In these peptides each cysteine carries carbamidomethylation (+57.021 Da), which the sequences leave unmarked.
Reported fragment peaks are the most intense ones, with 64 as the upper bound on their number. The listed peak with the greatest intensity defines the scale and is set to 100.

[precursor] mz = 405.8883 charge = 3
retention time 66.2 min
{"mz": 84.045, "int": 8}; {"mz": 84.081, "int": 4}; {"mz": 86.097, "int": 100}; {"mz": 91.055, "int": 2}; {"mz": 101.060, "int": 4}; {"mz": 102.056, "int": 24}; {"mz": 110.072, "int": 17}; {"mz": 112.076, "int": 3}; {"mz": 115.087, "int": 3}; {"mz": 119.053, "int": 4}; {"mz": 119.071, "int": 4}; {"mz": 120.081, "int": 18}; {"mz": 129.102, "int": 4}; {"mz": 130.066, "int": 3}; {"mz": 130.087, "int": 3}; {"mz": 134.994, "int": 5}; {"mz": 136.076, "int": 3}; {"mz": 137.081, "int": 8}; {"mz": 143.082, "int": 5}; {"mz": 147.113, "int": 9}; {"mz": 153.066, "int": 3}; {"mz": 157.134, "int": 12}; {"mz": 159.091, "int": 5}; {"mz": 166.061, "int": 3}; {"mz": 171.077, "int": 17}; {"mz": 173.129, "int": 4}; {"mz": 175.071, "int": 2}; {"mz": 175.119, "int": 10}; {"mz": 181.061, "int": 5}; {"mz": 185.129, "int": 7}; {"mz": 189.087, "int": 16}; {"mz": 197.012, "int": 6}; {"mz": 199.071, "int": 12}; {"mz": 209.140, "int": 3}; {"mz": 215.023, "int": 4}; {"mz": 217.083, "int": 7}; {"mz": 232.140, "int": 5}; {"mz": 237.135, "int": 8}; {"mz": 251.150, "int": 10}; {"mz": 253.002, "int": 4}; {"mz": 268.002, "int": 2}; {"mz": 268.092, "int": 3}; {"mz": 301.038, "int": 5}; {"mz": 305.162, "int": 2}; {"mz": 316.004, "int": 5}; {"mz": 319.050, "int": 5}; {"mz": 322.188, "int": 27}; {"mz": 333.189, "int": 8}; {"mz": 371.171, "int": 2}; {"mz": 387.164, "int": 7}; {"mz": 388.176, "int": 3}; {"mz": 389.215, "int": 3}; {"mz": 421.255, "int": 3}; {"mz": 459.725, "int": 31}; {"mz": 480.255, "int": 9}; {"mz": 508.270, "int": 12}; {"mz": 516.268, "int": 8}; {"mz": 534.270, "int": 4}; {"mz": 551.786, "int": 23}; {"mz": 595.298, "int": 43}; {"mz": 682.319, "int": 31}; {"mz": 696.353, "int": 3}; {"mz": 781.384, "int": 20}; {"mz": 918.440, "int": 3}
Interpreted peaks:
175.119  y1 +R
232.140  y2 +G
333.189  y3 +T
480.255  y4 +F
682.319  y6 +SD
781.384  y7 +V
918.440  y8 +H
459.725  y8^2
516.268  y9^2 +L
551.786  y10^2 +A
185.129  b2 +IA
157.134  a2
209.140  int. HV-28
237.135  int. HV
251.150  int. LH
322.188  int. ALH
421.255  int. ALHV
86.097  immonium L/I
110.072  immonium H
120.081  immonium F
Proposed peptides:
* IALHVSDFTGR, 99%
Modifications: none
Calculated mass: 1214.6408 Da
Precursor error: +1.9 ppm
Bonds covered: 9 of 10
Source protein: Rme-8 (WBGene00277781, A0A2A6CCM0)
Protein positions: 1243-1253
Residues whose order the peaks leave open: S6-D7

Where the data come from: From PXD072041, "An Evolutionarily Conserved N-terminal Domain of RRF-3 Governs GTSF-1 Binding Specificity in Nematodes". Organisms in this study: Caenorhabditis briggsae and Pristionchus pacificus. The sample: material: whole animals (gravid adults); genotype: wild type; treatment: IgG control (rabbit IgG); time: adult; extract: immunoprecipitation. enzyme=trypsin. Instrument: Q Exactive Plus, HCD.